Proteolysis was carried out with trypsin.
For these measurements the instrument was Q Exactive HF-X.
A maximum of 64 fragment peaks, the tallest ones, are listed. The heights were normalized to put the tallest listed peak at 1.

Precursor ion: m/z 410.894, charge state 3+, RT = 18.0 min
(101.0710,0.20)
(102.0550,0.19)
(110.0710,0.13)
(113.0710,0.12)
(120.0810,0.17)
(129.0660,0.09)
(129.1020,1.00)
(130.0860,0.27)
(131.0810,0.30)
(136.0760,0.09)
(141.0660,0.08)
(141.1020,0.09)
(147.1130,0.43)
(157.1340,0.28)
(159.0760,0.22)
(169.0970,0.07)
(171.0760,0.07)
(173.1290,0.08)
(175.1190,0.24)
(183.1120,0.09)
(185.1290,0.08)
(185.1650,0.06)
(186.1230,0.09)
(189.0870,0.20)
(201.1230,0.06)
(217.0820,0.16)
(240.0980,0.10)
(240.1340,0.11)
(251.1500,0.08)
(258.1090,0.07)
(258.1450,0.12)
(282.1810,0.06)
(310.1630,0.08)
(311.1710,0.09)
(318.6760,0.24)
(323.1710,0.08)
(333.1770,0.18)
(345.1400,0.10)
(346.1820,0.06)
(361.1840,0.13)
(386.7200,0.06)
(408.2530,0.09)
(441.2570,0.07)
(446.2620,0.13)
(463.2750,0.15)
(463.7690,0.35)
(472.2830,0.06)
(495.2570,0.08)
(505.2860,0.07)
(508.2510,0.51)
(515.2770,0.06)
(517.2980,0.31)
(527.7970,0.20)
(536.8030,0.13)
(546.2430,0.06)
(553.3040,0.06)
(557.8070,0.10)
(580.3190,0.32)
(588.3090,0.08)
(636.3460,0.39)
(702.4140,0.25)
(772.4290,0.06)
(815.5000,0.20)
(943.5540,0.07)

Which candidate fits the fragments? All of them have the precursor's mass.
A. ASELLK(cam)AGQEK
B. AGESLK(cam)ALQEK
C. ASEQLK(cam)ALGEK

Answer: C

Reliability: 90%
Fragment annotation:
101.0710 → imm(Q)
102.0550 → imm(E)
129.1020 → y1-H2O+
130.0860 → y1-NH3+
131.0810 → a2+
141.0660 → b2-H2O+
147.1130 → y1+
159.0760 → b2+
258.1450 → y2-H2O+
333.1770 → y3+
345.1400 → int SEQ
408.2530 → y7++
446.2620 → y4+
463.2750 → y8-H2O++
463.7690 → y8-NH3++
472.2830 → y8++
517.2980 → y5+
527.7970 → y9-H2O++
536.8030 → y9++
580.3190 → y10++
702.4140 → y6+
815.5000 → y7+
943.5540 → y8+